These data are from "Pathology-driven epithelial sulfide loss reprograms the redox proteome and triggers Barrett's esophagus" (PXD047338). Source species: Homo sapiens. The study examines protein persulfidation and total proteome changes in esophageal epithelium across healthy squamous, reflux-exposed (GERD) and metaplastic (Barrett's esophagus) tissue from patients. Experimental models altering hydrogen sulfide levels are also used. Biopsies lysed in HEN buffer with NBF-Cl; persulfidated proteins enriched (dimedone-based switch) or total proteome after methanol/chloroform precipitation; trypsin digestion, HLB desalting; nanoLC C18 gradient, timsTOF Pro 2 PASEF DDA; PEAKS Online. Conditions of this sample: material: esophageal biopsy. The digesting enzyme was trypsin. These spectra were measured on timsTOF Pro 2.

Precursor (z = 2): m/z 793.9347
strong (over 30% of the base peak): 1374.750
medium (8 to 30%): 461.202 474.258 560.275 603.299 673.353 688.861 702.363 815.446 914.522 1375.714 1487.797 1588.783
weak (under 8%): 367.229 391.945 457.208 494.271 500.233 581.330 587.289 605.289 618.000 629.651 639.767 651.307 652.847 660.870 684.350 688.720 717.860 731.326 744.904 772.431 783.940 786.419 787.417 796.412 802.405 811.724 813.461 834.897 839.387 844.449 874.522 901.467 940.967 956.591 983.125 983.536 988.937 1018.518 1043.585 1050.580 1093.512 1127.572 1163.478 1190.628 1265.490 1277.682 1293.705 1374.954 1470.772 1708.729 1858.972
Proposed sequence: VLPSFEVIVEPTEK
Conf.: 99%
Other candidates: none
Modified residues: none
Formula: C74H119N15O23
Calculated mass: 1585.8603 Da
Mass error: -3.4 ppm
Matched intensity: 35%
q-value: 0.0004
Protein match: Complement C3 (C3, P01024)
Taxon: Homo sapiens
Cleavage: one end was not made by the enzyme
Interpreted peaks:
914.522 y(8)
815.446 y(7)
702.363 y(6)
673.353 b(6)
603.299 y(5)
560.275 int(PSFEV)
474.258 y(4)
1487.797 y(13)
461.202 int(PSFE)
1190.628 y(10)
1277.682 y(11)
772.431 b(7)
1470.772 y(13)-NH3
1293.705 b(12)-H2O
684.350 y(6)-H2O